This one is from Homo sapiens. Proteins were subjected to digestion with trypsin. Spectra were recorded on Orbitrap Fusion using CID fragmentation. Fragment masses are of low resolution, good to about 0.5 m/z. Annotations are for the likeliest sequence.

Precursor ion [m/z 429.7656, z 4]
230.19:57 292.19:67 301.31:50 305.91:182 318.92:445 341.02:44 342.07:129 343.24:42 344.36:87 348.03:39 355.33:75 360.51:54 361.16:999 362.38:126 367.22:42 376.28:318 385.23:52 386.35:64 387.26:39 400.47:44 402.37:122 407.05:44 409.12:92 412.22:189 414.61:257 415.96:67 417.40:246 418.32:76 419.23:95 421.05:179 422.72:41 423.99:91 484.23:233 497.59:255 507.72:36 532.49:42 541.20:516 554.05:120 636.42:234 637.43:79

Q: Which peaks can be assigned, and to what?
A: 361.16 (b_5^3), 541.20 (b_5^2), 318.92 (y_3^2), 376.28 (y_1), 497.59 (y_4^2), 636.42 (y_3), 305.91 (b_3^2), 554.05 (y_5^2), 637.43 (y_3 isotope), 367.22 (b_1)

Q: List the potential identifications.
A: [TMT6plex]-HNELK[TMT6plex]PYK[TMT6plex]
How sure: secure, 99%